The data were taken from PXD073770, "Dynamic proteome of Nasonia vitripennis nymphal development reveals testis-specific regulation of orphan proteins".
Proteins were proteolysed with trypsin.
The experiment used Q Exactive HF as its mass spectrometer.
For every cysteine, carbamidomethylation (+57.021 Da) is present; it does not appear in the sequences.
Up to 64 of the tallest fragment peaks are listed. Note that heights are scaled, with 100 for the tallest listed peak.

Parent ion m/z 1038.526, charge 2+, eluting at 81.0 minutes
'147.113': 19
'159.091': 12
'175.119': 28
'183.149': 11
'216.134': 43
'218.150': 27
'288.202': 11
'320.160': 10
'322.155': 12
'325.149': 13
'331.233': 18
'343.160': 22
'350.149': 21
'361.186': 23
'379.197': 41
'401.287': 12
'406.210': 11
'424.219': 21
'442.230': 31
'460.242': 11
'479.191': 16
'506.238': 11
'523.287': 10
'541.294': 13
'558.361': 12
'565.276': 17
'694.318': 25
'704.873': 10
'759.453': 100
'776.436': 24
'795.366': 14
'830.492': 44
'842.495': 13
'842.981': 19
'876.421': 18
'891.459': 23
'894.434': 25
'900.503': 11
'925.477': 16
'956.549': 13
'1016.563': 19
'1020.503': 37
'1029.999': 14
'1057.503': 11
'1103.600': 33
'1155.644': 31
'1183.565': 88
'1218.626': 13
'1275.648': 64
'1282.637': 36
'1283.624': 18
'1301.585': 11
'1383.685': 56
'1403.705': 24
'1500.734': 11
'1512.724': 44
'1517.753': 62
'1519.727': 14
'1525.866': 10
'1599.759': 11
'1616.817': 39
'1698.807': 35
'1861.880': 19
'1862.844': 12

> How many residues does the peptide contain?
Peptide length = 19 residues.

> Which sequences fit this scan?
ATTSVVNQGDSWAPNFLIR
P(correct): 0.99

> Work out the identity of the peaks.
175.119 = y1 | 288.202 = y2 | 401.287 = y3 | 759.453 = y6 | 830.492 = y7 | 1016.563 = y8 | 1103.600 = y9 | 1218.626 = y10 | 1275.648 = y11 | 1403.705 = y12 | 1517.753 = y13 | 1616.817 = y14 | 460.242 = b5 | 1500.734 = y13-NH3 | 343.160 = b4-H2O | 442.230 = b5-H2O | 541.294 = b6-H2O | 159.091 = immonium W
Likely interfering peptide: SKYWETVYEDSMNLIAK, charge 2, m/z 1039.00; its peaks: 147.113 = y1 | 216.134 = b2 | 218.150 = y2 | 331.233 = y3 | 379.197 = b3 | 558.361 = y5 | 565.276 = b4 | 694.318 = b5 | 776.436 = y7 | 795.366 = b6 | 891.459 = y8 | 894.434 = b7 | 1020.503 = y9 | 1057.503 = b8 | 1183.565 = y10 | 1282.637 = y11 | 1383.685 = y12 | 1512.724 = y13 | 1698.807 = y14 | 1861.880 = y15